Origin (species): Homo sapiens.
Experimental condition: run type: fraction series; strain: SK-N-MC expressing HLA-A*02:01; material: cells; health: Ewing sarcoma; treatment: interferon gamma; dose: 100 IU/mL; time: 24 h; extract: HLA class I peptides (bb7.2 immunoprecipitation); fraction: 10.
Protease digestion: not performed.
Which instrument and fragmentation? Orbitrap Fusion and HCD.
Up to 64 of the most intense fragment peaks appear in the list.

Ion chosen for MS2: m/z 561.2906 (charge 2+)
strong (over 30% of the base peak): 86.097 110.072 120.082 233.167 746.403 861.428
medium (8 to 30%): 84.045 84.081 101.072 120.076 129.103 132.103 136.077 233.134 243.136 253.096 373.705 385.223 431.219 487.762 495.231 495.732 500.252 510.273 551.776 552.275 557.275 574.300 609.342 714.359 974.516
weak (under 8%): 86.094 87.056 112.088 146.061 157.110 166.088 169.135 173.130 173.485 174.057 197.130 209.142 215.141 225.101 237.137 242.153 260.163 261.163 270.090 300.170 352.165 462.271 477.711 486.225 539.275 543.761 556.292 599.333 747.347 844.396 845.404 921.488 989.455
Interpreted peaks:
* 166.088 = y1 +F
* 510.273 = y4 +RTS
* 609.342 = y5 +V
* 746.403 = y6 +H
* 373.705 = y6²⁺
* 861.428 = y7 +D
* 431.219 = y7²⁺
* 974.516 = y8 +L
* 487.762 = y8²⁺
* 261.163 = b2 +FL
* 844.396 = y7-NH3
* 233.167 = a2
* 209.142 = internal HV-CO
* 225.101 = internal DH-CO
* 237.137 = internal HV
* 253.096 = internal DH
* 352.165 = internal DHV
* 86.097 = imm. L/I
* 110.072 = imm. H
* 112.088 = imm. R-NH3
* 120.082 = imm. F
* 845.404 = y7-NH3 isotope
Peptide call: FLDHVRTSF (99%)
PTMs: none | Chemical formula: C52H76N14O14 | Explained intensity: 56% | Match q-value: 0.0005 | From protein: Unconventional myosin-Ic (MYO1C, O00159) | Protein positions: 808-816 | Measured neutral mass: 1120.567 Da | Order not shown by the fragments: R6-S8